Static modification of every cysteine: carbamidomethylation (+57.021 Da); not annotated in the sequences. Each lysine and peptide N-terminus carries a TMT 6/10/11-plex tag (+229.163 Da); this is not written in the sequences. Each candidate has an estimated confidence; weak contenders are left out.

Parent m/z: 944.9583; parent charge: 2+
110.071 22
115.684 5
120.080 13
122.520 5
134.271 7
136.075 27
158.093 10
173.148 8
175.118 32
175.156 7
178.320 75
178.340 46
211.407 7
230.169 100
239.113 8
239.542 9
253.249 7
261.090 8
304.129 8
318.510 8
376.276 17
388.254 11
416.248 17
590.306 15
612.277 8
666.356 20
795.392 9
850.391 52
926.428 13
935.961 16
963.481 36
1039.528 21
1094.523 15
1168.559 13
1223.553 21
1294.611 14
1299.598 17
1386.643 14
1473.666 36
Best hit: WSSMEIMEAYSVAR [very strong]
Modified residues: only the fixed ones
Formula: C80[13C]4H130N19[15N]O25S2
Bonds covered: 10 of 13
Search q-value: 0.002
Source protein: Voltage-gated potassium channel subunit beta-2 (KCNAB2, Q13303)
Neutral mass: 1887.902 Da
Annotated peaks: 175.118 = y1, 666.356 = y6, 795.392 = y7, 926.428 = y8, 1039.528 = y9, 1168.559 = y10, 1299.598 = y11, 1386.643 = y12, 1473.666 = y13, 416.248 = b1, 590.306 = b3, 850.391 = b5, 963.481 = b6, 1094.523 = b7, 1223.553 = b8, 1294.611 = b9, 158.093 = y1-NH3, 388.254 = a1, 935.961 = precursor-H2O^2, 261.090 = internal ME, 136.075 = Imm-Y, 230.169 = cleaved tag

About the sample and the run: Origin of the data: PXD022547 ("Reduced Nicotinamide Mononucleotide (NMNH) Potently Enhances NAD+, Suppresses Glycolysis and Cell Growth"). The material is from Homo sapiens. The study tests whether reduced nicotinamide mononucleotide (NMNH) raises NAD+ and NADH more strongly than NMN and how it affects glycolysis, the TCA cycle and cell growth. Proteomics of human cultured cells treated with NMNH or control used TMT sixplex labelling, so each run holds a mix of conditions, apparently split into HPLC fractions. Experimental condition: material: cultured cells. For digestion, trypsin was used. Spectra were acquired by HCD fragmentation; the instrument was Orbitrap Fusion Lumos.